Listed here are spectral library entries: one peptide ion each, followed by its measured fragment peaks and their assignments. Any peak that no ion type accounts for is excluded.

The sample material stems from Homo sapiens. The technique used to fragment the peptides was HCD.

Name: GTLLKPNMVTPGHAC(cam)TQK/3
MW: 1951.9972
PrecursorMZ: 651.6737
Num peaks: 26
129.1022 999 y(1)-H2O
130.0859 197 y(1)-NH3
131.0824 148 a(2)
147.1130 247 y(1)
212.1031 629 internal-PN
232.0753 147 internal-AC(cam)
242.1860 192 internal-LK
254.1498 978 b(3)-H2O
258.1447 79 y(2)-NH3
272.1617 130 b(3)
275.1708 79 y(2)
292.1396 154 internal-PGH
343.1422 494 internal-PNM
363.1794 172 internal-PGHA
442.2091 76 internal-PNMV
449.7133 134 y(8)(2+)
471.2374 171 internal-KPNM
523.2078 140 internal-PGHAC(cam)
536.2516 296 y(4)
607.2864 327 y(5)
724.4399 272 b(7)
744.3463 211 y(6)
801.3695 261 y(7)
855.4726 201 b(8)
898.4191 581 y(8)
999.4631 192 y(9)
Probability correct: 99%